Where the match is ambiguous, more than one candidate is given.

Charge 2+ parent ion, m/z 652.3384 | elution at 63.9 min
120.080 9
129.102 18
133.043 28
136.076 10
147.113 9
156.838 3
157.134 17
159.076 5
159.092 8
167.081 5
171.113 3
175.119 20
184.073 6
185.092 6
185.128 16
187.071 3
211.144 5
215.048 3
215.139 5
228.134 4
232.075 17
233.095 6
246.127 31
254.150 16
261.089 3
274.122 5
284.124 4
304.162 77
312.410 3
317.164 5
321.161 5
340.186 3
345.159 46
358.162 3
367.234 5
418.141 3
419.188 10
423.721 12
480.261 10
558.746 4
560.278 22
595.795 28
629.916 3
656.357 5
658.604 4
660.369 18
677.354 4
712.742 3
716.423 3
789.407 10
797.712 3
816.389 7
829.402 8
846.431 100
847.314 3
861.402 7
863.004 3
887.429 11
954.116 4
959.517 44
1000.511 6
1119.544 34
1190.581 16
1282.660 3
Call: IAC(cam)IGEKLDER [very high]
PTMs: carbamidomethylation on C3 | Error: +1.6 ppm | Matched intensity: 74% | Precursor neutral mass: 1302.662 Da | Order not shown by the fragments: K7-L8
Peak identities:
120.080 9 n/a
129.102 18 n/a
133.043 28 C(cam) immonium
136.076 10 n/a
147.113 9 n/a
156.838 3 n/a
157.134 17 a2
159.076 5 internal-GE-CO
159.092 8 n/a
167.081 5 n/a
171.113 3 internal-IG
175.119 20 y1
184.073 6 n/a
185.092 6 n/a
185.128 16 b2
187.071 3 internal-GE
211.144 5 n/a
215.048 3 n/a
215.139 5 n/a
228.134 4 n/a
232.075 17 internal-AC(cam)
233.095 6 n/a
246.127 31 internal-C(cam)I-CO
254.150 16 n/a
261.089 3 n/a
274.122 5 internal-C(cam)I
284.124 4 n/a
304.162 77 y2
312.410 3 n/a
317.164 5 a3
321.161 5 n/a
340.186 3 n/a
345.159 46 b3
358.162 3 internal-LDE
367.234 5 n/a
418.141 3 n/a
419.188 10 y3
423.721 12 y7++
480.261 10 y8++
558.746 4 n/a
560.278 22 y9++
595.795 28 y10++
629.916 3 n/a
656.357 5 n/a
658.604 4 n/a
660.369 18 y5
677.354 4 n/a
712.742 3 n/a
716.423 3 n/a
789.407 10 y6
797.712 3 n/a
816.389 7 n/a
829.402 8 y7-NH3
846.431 100 y7
847.314 3 n/a
861.402 7 n/a
863.004 3 n/a
887.429 11 n/a
954.116 4 n/a
959.517 44 y8
1000.511 6 b9
1119.544 34 y9
1190.581 16 y10
1282.660 3 n/a

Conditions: The sample comes from Homo sapiens. Experimental condition: clinical group: histologically normal; time: fetal; material: testis; extract: basic reversed-phase peptide fractionation; method: basic reversed-phase fractionation, LTQ Orbitrap Elite; fraction: 01. Fragmentation type: HCD.